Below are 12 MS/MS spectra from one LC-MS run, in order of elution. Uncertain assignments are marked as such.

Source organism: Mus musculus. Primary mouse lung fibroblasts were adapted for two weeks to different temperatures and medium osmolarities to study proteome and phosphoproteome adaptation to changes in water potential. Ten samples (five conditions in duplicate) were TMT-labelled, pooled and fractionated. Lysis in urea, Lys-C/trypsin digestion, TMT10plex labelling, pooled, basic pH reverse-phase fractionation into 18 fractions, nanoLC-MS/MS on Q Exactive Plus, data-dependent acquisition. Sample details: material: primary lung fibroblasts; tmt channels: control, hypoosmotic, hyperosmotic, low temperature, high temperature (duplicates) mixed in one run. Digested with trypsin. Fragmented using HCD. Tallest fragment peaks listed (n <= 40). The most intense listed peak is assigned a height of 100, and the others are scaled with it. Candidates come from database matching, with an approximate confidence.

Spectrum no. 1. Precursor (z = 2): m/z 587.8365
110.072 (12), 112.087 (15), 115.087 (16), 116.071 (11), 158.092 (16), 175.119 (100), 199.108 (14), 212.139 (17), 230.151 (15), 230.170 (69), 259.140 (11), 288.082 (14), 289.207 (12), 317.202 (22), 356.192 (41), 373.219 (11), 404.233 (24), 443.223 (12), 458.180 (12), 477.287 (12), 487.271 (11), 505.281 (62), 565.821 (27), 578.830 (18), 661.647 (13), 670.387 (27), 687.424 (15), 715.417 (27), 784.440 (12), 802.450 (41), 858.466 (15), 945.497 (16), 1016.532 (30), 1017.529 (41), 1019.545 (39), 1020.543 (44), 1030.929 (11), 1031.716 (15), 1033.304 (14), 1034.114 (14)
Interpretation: [+229.1629]-SSTPLSPTR
Est. probability: 0.99
Theoretical neutral mass: 1173.6556 Da
Bond coverage: 6 of 8
Protein match: Prelamin-A/C (Lmna, P48678)
Residues: 17-25
Organism: Mus musculus
Observed mass: 1173.658 Da
Termini: one end was not made by the enzyme
Peaks accounted for: 175.12 = y1, 373.22 = y3, 670.39 = y6, 858.47 = y8, 317.20 = b1, 404.23 = b2, 505.28 = b3, 715.42 = b5, 802.45 = b6, 158.09 = y1-NH3, 259.14 = y2-NH3, 356.19 = y3-NH3, 443.22 = y4-NH3, 487.27 = b3-H2O, 784.44 = b6-H2O, 289.21 = a1, 477.29 = a3, 687.42 = a5, 578.83 = prec-H2O^2, 199.11 = int TP, 112.09 = immonium R-NH3, 230.17 = tag ion

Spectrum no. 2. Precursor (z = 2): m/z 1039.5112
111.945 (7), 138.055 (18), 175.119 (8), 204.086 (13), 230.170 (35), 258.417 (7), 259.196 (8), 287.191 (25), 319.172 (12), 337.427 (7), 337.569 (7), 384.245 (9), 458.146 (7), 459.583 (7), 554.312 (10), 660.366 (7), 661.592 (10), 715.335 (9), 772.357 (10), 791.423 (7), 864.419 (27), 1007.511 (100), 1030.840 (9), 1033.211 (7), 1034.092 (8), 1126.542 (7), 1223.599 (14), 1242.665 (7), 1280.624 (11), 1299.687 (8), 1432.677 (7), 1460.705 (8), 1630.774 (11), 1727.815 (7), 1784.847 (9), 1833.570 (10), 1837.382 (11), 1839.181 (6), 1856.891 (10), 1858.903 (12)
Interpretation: [+229.1629]-GPP[+15.9949]GPM[+15.9949]GPP[+15.9949]GLAGPP[+15.9949]GESGR
Est. probability: 0.60
Other possibilities: [+229.1629]-GPP[+15.9949]GP[+15.9949]MGPP[+15.9949]GLAGPP[+15.9949]GESGR (prob. 0.10)
These differ only in where the modification sits.
Observed mass: 2077.008 Da
Peaks accounted for (top candidate): 175.12 = y1, 319.17 = y3, 715.34 = y7, 772.36 = y8, 1126.54 = y12, 1223.60 = y13, 1280.62 = y14, 287.19 = b1, 384.25 = b2, 554.31 = b4, 1460.71 = y16-CH4SO, 1630.77 = y18-CH4SO, 791.42 = b7-CH4SO, 1242.67 = b12-CH4SO, 1299.69 = b13-CH4SO, 259.20 = a1, 1007.51 = prec-CH4SO^2, 230.17 = tag ion

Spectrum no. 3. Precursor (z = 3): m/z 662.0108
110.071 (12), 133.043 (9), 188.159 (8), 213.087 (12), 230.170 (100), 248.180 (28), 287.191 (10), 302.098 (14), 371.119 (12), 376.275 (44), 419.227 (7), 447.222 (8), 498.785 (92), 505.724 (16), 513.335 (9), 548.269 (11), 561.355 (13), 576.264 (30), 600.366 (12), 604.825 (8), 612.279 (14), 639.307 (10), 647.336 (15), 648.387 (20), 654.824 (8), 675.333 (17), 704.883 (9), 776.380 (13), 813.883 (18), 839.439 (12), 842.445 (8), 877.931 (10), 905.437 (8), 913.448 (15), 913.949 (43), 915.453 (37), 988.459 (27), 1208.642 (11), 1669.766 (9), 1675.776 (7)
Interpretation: no confident match
Observed mass: 1983.011 Da

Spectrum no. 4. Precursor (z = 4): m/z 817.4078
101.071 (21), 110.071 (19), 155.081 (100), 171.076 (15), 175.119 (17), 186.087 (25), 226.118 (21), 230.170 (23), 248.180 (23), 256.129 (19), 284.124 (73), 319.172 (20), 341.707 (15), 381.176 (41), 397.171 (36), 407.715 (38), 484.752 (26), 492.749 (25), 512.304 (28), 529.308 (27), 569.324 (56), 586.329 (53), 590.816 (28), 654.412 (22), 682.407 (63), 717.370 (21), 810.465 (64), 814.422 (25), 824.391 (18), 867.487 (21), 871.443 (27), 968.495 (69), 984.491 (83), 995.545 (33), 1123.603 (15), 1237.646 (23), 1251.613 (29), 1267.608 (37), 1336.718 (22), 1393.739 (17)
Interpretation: [+229.1629]-GPQGLQGQQGGVGPAGPPGEPGEP[+15.9949]GPMGPIGSR with an M+1 precursor
Est. probability: 0.45
Other possibilities: [+229.1629]-GPQGLQGQQGGVGPAGPPGEP[+15.9949]GEPGPMGPIGSR with an M+1 precursor (prob. 0.40); [+229.1629]-GPQGLQGQQGGVGPAGPP[+15.9949]GEPGEPGPMGPIGSR with an M+1 precursor (prob. 0.10)
These differ only in where the modification sits.
Protein match: Collagen alpha-2(V) chain (Col5a2, Q3U962)
Residues: 220-252
Organism: Mus musculus
Observed mass: 3265.602 Da (M+1 peak)
Peaks accounted for (top candidate): 175.12 = y1, 319.17 = y3, 529.31 = y5, 586.33 = y6, 717.37 = y7, 814.42 = y8, 407.72 = y8^2, 871.44 = y9, 984.49 = y10, 492.75 = y10^2, 1267.61 = y13, 824.39 = y17^2, 512.30 = b3, 569.32 = b4, 682.41 = b5, 810.47 = b6, 867.49 = b7, 995.55 = b8, 1123.60 = b9, 1237.65 = b11, 1336.72 = b12, 1393.74 = b13, 654.41 = a5, 155.08 = int GP, 171.08 = int P[+15.9949]G, 186.09 = int QG, 226.12 = int PQ, 284.12 = int PGE, 381.18 = int PPGE, 397.17 = int PGEP[+15.9949], 101.07 = immonium Q, 230.17 = tag ion

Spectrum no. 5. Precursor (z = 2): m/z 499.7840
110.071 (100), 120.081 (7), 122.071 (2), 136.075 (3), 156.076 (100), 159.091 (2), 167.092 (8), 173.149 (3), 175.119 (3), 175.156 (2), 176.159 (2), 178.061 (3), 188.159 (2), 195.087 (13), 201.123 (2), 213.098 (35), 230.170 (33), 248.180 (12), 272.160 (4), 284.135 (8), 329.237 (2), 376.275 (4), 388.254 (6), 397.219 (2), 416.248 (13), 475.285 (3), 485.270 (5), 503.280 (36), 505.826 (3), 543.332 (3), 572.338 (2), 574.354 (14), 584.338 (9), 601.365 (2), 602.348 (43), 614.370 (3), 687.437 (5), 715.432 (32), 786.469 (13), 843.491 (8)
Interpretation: [+229.1629]-WSVLAGH
Est. probability: 0.99
Theoretical neutral mass: 997.5548 Da
Bond coverage: 6 of 6
Observed mass: 997.553 Da
Termini: one end was not made by the enzyme
Peaks accounted for: 156.08 = y1, 213.10 = y2, 284.14 = y3, 397.22 = y4, 416.25 = b1, 503.28 = b2, 602.35 = b3, 715.43 = b4, 786.47 = b5, 843.49 = b6, 195.09 = y2-H2O, 485.27 = b2-H2O, 584.34 = b3-H2O, 388.25 = a1, 475.29 = a2, 574.35 = a3, 687.44 = a4, 110.07 = immonium H, 159.09 = immonium W, 230.17 = tag ion

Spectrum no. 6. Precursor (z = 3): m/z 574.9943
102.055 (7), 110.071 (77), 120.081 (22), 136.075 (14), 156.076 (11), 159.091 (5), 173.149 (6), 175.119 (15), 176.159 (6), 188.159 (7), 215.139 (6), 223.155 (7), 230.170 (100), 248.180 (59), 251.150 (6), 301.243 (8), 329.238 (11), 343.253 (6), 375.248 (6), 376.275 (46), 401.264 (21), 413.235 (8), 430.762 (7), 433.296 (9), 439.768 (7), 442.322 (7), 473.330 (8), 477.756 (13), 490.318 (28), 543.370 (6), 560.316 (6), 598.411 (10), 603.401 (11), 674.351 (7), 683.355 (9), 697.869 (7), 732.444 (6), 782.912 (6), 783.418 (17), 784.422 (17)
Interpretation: [+229.1629]-VLTPEEQLADK[+229.1629] with a sodium ion in place of a proton (+21.982 Da); the site is not settled
Est. probability: 0.90
Observed mass: 1721.961 Da
Peaks accounted for: 376.28 = y1, 477.76 = y6^2, 697.87 = y10^2, 329.24 = b1, 442.32 = b2, 543.37 = b3, 301.24 = a1, 102.06 = immonium E, 230.17 = tag ion

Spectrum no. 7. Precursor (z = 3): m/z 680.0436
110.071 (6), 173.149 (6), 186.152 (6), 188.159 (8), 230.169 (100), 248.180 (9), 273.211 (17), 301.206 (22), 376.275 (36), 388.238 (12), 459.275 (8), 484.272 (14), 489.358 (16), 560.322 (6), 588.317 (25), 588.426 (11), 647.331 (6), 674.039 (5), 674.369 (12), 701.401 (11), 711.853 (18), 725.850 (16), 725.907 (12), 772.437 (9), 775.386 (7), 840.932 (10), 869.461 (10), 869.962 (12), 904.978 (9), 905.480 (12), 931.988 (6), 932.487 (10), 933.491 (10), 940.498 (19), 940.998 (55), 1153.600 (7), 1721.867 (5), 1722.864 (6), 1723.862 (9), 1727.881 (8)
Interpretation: [+229.1629]-ASAELALGENNEVLK[+229.1629] with a sodium ion in place of a proton (+21.982 Da); the site is not settled
Est. probability: 0.90
Protein match: Aspartate aminotransferase, mitochondrial (Got2, P05202)
Residues: 108-122
Organism: Mus musculus
Observed mass: 2037.109 Da
Peaks accounted for: 376.28 = y1, 489.36 = y2, 588.43 = y3, 1153.60 = y8, 725.91 = y11^2, 869.46 = y14^2, 301.21 = b1, 388.24 = b2, 459.28 = b3, 588.32 = b4, 701.40 = b5, 772.44 = b6, 273.21 = a1, 560.32 = a4, 674.04 = prec-H2O^3, 674.37 = prec-NH3^3, 230.17 = tag ion, 869.96 = y14^2 13C

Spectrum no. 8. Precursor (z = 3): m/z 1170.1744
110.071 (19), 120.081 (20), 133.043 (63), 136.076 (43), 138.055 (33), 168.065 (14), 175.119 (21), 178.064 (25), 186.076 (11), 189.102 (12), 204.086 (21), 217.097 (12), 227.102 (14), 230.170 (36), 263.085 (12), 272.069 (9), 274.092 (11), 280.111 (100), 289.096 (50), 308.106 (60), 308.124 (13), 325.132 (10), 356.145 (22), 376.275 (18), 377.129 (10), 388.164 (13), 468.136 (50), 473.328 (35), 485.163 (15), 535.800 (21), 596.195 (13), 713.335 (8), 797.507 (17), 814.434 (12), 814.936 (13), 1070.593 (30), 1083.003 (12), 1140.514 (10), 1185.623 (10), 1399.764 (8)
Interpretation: C[+57.0215]FC[+57.0215]QVSGYLDDC[+57.0215]TC[+57.0215]DVETIDK[+229.1629]FNNYR
Est. probability: 0.90
Theoretical neutral mass: 3507.5043 Da
Bond coverage: 8 of 25
Protein match: ERO1-like protein alpha (Ero1a, Q8R180)
Residues: 35-60
Organism: Mus musculus
Observed mass: 3507.501 Da
Peaks accounted for: 175.12 = y1, 713.34 = y5, 1070.59 = y6, 535.80 = y6^2, 1185.62 = y7, 814.43 = y11^2, 308.11 = b2, 468.14 = b3, 596.20 = b4, 133.04 = a1, 280.11 = a2, 289.10 = int C[+57.0215]Q, 308.12 = int SGY, 388.16 = int C[+57.0215]QV, 120.08 = immonium F, 136.08 = immonium Y, 230.17 = tag ion, 814.94 = y11^2 13C

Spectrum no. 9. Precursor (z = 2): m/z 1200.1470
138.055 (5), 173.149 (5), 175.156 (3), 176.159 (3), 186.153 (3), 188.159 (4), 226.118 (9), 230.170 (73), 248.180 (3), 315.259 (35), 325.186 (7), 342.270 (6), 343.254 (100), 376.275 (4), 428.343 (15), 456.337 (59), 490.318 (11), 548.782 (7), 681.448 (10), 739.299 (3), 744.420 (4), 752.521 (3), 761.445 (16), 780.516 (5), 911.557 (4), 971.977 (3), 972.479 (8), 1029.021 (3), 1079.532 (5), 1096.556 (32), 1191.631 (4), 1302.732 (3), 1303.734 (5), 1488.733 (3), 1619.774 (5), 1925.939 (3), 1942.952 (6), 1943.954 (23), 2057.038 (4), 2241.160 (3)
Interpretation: [+229.1629]-LLPQVMYLDGYDRDNK[+229.1629] with an M+1 precursor
Est. probability: 0.99
Theoretical neutral mass: 2397.2768 Da
Bond coverage: 9 of 15
Protein match: Acidic leucine-rich nuclear phosphoprotein 32 family member A (Anp32a, O35381)
Residues: 138-153
Organism: Mus musculus
Observed mass: 2398.279 Da (M+1 peak)
Peaks accounted for: 376.28 = y1, 490.32 = y2, 761.45 = y4, 1096.56 = y7, 1942.95 = y14, 971.98 = y14^2, 343.25 = b1, 456.34 = b2, 681.45 = b4, 780.52 = b5, 911.56 = b6, 1302.73 = b9, 744.42 = y4-NH3, 1079.53 = y7-NH3, 1925.94 = y14-NH3, 315.26 = a1, 428.34 = a2, 752.52 = a5, 226.12 = int PQ, 325.19 = int PQV, 230.17 = tag ion, 972.48 = y14^2 13C, 1303.73 = b9 13C, 1943.95 = y14 13C

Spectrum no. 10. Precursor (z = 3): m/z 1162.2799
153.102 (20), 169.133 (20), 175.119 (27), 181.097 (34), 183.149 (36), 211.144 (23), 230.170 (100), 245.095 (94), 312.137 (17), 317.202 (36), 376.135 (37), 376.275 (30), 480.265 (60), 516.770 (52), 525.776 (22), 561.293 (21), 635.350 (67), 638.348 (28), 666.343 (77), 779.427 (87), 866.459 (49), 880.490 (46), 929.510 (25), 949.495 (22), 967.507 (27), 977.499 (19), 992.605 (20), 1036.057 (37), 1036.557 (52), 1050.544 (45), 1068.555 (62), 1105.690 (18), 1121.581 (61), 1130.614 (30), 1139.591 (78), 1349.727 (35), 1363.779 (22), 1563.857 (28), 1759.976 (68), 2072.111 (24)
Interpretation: [+229.1629]-SYWLSTTAPLPM[+15.9949]MPVAEEEIK[+229.1629]PYISR with an M+1 precursor
Est. probability: 0.40
Other possibilities: [+229.1629]-SYWLSTTAPLPMM[+15.9949]PVAEEEIK[+229.1629]PYISR with an M+1 precursor (prob. 0.35); [+229.1629]-SYWLSTTAPLP[+15.9949]MMPVAEEEIK[+229.1629]PYISR with an M+1 precursor (prob. 0.20)
These differ only in where the modification sits.
Protein match: Collagen alpha-2(IV) chain (Col4a2, P08122)
Residues: 1559-1584
Organism: Mus musculus
Observed mass: 3483.818 Da (M+1 peak)
Peaks accounted for (top candidate): 175.12 = y1, 635.35 = y5, 992.61 = y6, 1105.69 = y7, 1363.78 = y9, 1563.86 = y11, 1759.98 = y13, 880.49 = y13^2, 317.20 = b1, 480.27 = b2, 666.34 = b3, 779.43 = b4, 866.46 = b5, 967.51 = b6, 1068.56 = b7, 1139.59 = b8, 1349.73 = b10, 949.50 = b6-H2O, 1050.54 = b7-H2O, 1121.58 = b8-H2O, 638.35 = a3, 183.15 = int PL-CO, 211.14 = int PL, 245.10 = int PM[+15.9949], 376.14 = int PM[+15.9949]M, 230.17 = tag ion

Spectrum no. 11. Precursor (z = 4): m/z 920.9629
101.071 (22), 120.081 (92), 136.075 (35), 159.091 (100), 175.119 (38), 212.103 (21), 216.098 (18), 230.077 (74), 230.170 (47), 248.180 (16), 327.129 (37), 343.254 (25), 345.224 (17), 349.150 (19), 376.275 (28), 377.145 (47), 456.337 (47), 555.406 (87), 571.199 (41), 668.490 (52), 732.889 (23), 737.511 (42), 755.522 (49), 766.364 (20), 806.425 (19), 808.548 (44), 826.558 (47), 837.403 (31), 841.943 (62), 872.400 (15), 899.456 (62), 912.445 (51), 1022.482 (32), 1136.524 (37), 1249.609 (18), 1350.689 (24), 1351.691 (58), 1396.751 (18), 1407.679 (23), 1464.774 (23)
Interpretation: [+229.1629]-LLVISAPNDEDWAYSQQLSALNGQAC[+57.0215]NFGLR with an M+1 precursor
Est. probability: 0.90
Theoretical neutral mass: 3678.8303 Da
Bond coverage: 15 of 30
Protein match: Coiled-coil domain-containing protein 80 (Ccdc80, Q8R2G6)
Residues: 780-810
Organism: Mus musculus
Observed mass: 3679.822 Da (M+1 peak)
Peaks accounted for: 175.12 = y1, 345.22 = y3, 766.36 = y6, 837.40 = y7, 1022.48 = y9, 1136.52 = y10, 1249.61 = y11, 1407.68 = y13, 343.25 = b1, 456.34 = b2, 555.41 = b3, 668.49 = b4, 755.52 = b5, 826.56 = b6, 1396.75 = b11, 737.51 = b5-H2O, 808.55 = b6-H2O, 212.10 = int PN, 216.10 = int SQ, 230.08 = int ND, 327.13 = int PND, 571.20 = int PNDED, 101.07 = immonium Q, 120.08 = immonium F, 136.08 = immonium Y, 159.09 = immonium W, 230.17 = tag ion

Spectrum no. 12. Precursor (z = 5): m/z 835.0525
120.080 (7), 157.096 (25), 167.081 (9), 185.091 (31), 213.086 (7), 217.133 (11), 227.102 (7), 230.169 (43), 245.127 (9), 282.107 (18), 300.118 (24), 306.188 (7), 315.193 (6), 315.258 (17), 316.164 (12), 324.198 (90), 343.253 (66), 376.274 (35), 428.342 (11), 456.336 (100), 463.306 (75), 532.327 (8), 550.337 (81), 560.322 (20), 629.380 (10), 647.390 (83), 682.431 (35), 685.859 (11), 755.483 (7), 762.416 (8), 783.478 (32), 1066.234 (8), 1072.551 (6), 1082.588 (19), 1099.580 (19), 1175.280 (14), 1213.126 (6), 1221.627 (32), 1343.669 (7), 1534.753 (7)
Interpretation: [+229.1629]-LLPETPSDPFAIWQITDRDYRPQVGVIADPSSK[+229.1629] with an M+1 precursor
Est. probability: 0.90
Theoretical neutral mass: 4169.2203 Da
Bond coverage: 11 of 32
Protein match: Collagen alpha-1(XII) chain (Col12a1, Q60847)
Residues: 2587-2619
Organism: Mus musculus
Observed mass: 4170.226 Da (M+1 peak)
Peaks accounted for: 376.27 = y1, 463.31 = y2, 550.34 = y3, 647.39 = y4, 324.20 = y4^2, 762.42 = y5, 343.25 = b1, 456.34 = b2, 682.43 = b4, 783.48 = b5, 1082.59 = b8, 1213.13 = b19^2, 1175.28 = b29^3, 532.33 = y3-H2O, 629.38 = y4-H2O, 315.19 = y4-H2O^2, 315.26 = a1, 428.34 = a2, 755.48 = a5, 157.10 = int VG, 167.08 = int PS-H2O, 185.09 = int PS, 213.09 = int DP, 217.13 = int PF-CO, 227.10 = int PE, 245.13 = int PF, 282.11 = int PSD-H2O, 300.12 = int PSD, 316.16 = int PFA, 120.08 = immonium F, 230.17 = tag ion